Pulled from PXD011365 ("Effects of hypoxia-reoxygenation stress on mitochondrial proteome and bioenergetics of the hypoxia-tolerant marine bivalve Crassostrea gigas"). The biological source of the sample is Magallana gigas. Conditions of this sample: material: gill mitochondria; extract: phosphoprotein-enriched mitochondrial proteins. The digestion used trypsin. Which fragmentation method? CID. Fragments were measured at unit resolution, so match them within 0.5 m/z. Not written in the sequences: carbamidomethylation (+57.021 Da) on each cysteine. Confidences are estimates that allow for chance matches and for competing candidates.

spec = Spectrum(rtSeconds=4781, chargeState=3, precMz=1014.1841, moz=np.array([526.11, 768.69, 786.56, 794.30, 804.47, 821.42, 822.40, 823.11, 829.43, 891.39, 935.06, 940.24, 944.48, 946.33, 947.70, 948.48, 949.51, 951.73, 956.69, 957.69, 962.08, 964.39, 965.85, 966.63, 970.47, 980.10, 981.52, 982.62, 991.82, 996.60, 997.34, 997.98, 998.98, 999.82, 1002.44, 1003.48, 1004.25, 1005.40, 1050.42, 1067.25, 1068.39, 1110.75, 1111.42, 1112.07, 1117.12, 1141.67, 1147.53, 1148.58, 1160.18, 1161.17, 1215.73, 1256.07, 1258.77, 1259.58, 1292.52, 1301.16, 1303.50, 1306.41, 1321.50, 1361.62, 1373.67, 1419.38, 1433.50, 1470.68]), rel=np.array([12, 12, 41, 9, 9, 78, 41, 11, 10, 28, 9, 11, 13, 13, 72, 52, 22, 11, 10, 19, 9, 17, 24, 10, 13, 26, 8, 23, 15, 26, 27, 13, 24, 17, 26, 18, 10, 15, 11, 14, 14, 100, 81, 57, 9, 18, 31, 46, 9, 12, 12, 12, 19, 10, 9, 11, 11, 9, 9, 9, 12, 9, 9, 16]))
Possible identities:
  TPQQAPVVPQTPPQPTTGPINPSAEQMTK (0.90)
Formula: C132H214N36O44S; Mass error: -1.0 ppm; Matched intensity: 37%; Bonds covered: 13 of 28; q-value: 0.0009; Observed mass: 3039.530 Da; Stretches of unproven order: P2-A5, P6-V7, P9-Q10, P12-Q14, P15-T16, T17-G18, S23-K29
Assigned peaks: 794.30 = y7, 891.39 = y8, 1005.40 = y9, 1215.73 = y11, 1373.67 = y13, 786.56 = y15++, 947.70 = y18++, 997.98 = y19++, 1110.75 = y21++, 1160.18 = y22++, 1470.68 = y28++, 526.11 = b5, 821.42 = b8, 1147.53 = b11, 962.08 = b19++, 804.47 = b8-NH3, 822.40 = b8 M+1